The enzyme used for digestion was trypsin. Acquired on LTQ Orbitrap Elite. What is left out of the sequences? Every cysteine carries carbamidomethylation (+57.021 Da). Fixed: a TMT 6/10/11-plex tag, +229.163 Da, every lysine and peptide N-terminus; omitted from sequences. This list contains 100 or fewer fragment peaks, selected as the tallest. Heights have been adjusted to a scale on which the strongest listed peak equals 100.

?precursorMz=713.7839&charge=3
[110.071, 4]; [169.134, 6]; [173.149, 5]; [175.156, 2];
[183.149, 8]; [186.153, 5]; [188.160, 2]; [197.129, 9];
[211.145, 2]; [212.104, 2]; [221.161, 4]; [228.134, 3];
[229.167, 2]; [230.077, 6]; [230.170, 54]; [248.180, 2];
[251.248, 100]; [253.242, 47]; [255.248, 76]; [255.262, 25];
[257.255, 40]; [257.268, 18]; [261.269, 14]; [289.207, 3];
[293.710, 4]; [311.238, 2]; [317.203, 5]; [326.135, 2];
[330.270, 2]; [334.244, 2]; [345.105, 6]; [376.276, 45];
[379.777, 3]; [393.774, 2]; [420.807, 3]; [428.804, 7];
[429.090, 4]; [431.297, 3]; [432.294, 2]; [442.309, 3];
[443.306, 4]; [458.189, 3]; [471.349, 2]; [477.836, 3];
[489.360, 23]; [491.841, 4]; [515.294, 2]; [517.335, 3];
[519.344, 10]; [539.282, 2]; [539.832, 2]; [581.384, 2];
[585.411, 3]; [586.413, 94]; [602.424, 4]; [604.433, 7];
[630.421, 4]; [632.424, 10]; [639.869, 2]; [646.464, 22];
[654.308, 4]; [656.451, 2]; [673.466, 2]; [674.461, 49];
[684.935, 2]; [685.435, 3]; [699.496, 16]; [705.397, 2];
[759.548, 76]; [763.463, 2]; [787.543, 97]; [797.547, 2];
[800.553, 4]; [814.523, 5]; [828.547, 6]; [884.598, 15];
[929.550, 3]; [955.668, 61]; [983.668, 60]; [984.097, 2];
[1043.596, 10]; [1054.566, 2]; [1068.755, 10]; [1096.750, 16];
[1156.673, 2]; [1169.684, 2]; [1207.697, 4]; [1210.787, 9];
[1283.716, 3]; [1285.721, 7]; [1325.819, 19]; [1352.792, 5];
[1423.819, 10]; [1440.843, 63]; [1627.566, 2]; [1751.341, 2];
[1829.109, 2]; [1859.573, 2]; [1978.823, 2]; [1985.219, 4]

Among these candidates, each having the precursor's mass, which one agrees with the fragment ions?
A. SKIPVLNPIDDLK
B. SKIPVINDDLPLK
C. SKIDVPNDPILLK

Select B (SKIPVINDDLPLK). Ion matches (b and y): 13 for A, 19 for B and 6 for C.

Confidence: confident, 99%
Peaks accounted for:
internal-PV-CO	169.134
internal-IP-CO	183.149
internal-PV	197.129
internal-IP	211.145
internal-IN	228.134
internal-ND	230.077
whole tag	230.170
a1	289.207
y3++	293.710
b1	317.203
internal-NDD	345.105
y1	376.276
internal-INDD	458.189
y2-H2O	471.349
y2	489.360
internal-PVIND	539.282
y3	586.413
a2	646.464
internal-PVINDD	654.308
b2-H2O	656.451
b2	674.461
y4	699.496
a3	759.548
b3	787.543
y5	814.523
b4	884.598
y6	929.550
a5	955.668
b5	983.668
y7	1043.596
a6	1068.755
b6	1096.750
y8	1156.673
b7	1210.787
b8	1325.819
y10	1352.792
b9-NH3	1423.819
b9	1440.843